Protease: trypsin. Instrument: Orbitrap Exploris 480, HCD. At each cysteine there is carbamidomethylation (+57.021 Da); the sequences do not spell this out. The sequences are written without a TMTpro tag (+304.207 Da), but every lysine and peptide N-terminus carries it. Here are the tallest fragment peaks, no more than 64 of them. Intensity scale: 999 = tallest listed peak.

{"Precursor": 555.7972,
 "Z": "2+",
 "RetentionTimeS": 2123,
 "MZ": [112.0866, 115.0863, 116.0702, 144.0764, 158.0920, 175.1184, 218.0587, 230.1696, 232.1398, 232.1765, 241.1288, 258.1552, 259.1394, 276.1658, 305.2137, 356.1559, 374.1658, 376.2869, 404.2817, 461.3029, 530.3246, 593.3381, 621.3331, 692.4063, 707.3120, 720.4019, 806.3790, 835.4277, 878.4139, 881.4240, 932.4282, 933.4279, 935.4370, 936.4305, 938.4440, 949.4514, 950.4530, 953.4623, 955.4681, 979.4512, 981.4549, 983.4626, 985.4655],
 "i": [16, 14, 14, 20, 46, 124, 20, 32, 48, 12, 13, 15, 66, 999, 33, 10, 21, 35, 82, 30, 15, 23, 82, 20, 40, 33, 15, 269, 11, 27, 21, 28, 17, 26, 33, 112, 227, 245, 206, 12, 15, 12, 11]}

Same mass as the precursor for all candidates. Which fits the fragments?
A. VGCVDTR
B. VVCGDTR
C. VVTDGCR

Best fit: A
Tally of matched b and y ions: 8 for A, 6 for B and 3 for C.

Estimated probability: 99%
Assignments:
- y1 +R, 175.1184
- y2 +T, 276.1658
- y6, 707.3120
- b1 +V, 404.2817
- b2 +G, 461.3029
- b3 +C, 621.3331
- b4 +V, 720.4019
- b5 +D, 835.4277
- y1-17, 158.0920
- y2-18, 258.1552
- y2-17, 259.1394
- y3-17, 374.1658
- a1, 376.2869
- a3, 593.3381
- a4, 692.4063
- GC internal, 218.0587
- Imm-R-17, 112.0866
- tag ion, 305.2137